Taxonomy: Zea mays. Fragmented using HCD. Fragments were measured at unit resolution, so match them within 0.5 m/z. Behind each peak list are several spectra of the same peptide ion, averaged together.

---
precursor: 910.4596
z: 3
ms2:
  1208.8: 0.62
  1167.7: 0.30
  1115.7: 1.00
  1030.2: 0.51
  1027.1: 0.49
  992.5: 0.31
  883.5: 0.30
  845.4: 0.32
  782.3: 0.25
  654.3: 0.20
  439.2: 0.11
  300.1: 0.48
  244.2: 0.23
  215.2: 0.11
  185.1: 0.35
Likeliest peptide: TVIWNGPM[+15.9949]GVFEFDKFAVGTEAVAK (60%)
Peak labels: 1115.7 y21 2+ | 1208.8 y22 2+ | 1030.2 y19 2+ | 300.1 y3-NH3 | 845.4 y9 | 992.5 y10 | 654.3 b6-NH3